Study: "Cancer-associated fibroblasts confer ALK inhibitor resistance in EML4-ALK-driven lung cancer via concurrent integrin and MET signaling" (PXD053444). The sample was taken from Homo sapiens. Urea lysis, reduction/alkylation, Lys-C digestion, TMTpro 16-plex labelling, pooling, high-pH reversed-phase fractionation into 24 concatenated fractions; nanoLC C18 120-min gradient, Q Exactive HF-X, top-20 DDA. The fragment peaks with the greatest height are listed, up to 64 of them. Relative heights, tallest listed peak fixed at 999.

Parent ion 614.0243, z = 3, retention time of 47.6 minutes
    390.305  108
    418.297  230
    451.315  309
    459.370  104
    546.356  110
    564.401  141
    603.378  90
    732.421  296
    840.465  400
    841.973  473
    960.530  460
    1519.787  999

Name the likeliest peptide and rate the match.
[+304.2071]-LQGEIDRC[+57.0215]LK[+304.2071]
Match probability: 0.99

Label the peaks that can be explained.
390.305 a(1), 418.297 b(1), 451.315 y(1), 546.356 b(2), 564.401 y(2), 603.378 b(3), 732.421 b(4), 960.530 b(6)

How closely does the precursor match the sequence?
Using the theoretical m/z of 614.0251, one obtains an error of -1.2 ppm.

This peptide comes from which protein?
CCR4-NOT transcription complex subunit 3 (CNOT3, O75175), residues 7 to 16.